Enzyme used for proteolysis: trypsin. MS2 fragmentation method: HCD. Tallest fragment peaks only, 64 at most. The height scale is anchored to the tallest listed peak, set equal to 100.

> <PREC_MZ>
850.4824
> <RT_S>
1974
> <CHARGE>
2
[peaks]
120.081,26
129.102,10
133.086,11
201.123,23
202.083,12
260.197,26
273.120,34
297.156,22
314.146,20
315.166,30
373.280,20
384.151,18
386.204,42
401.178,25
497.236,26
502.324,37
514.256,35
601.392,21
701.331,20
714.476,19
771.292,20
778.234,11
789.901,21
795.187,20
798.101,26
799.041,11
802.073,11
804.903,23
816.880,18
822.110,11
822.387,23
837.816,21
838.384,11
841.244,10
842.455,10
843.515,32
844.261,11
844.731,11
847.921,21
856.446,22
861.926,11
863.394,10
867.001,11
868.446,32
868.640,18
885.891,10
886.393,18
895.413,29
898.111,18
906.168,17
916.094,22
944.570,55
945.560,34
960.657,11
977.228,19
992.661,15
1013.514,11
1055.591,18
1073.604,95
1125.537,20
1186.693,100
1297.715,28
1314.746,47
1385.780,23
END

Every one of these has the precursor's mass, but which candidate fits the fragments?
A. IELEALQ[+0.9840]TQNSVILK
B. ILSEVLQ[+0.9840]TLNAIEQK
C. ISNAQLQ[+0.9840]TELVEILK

Answer: C, ISNAQLQ[+0.9840]TELVEILK. Matched b and y ions: 2 for A, 0 for B and 15 for C.

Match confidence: confident
Fragment annotation: y1-H2O (129.10), b2 (201.12), int. SN (202.08), y2 (260.20), int. SNA (273.12), b3-H2O (297.16), int. NAQ (314.15), b3 (315.17), y3 (373.28), b4 (386.20), int. SNAQ (401.18), b5-NH3 (497.24), y4 (502.32), b5 (514.26), y5 (601.39), y6 (714.48), y7 (843.52), y8 (944.57), y9-H2O (1055.59), y9 (1073.60), y10 (1186.69), y11-NH3 (1297.72), y11 (1314.75), y12 (1385.78)